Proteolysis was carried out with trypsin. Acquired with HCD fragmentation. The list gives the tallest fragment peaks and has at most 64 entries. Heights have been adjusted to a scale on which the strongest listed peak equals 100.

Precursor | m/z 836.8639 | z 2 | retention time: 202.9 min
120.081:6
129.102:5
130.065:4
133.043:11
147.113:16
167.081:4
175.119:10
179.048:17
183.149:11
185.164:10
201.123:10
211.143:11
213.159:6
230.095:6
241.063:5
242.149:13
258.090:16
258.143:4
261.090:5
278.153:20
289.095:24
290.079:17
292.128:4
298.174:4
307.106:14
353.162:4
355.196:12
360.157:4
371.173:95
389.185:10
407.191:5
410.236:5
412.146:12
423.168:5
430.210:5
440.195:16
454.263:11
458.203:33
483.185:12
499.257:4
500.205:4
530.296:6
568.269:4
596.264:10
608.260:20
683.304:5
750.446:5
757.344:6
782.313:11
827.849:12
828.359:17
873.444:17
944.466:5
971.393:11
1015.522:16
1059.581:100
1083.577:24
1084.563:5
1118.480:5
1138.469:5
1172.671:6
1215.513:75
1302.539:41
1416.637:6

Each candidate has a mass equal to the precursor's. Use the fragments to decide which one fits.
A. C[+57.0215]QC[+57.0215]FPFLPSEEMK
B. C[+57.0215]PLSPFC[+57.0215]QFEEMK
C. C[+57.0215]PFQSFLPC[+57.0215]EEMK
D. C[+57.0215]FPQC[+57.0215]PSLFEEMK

B
In terms of matched b and y ions, the counts are 4 for A, 11 for B, 4 for C and 4 for D.

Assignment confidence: very high, 99%
Marked peaks: 120.08 = imm F; 129.10 = y1-H2O; 133.04 = a1; 147.11 = y1; 183.15 = internal PL-CO; 201.12 = internal LS; 211.14 = internal PL; 230.10 = a2; 258.09 = b2; 261.09 = internal EM; 278.15 = y2; 289.10 = internal C[+57.0215]Q; 298.17 = internal PLS; 353.16 = b3-H2O; 371.17 = b3; 389.19 = y3-H2O; 407.19 = y3; 430.21 = a4; 440.20 = b4-H2O; 458.20 = b4; 608.26 = y9^2; 683.30 = y5; 827.85 = precursor-H2O^2; 828.36 = precursor-H2O^2 M+1; 971.39 = y7; 1215.51 = y9; 1302.54 = y10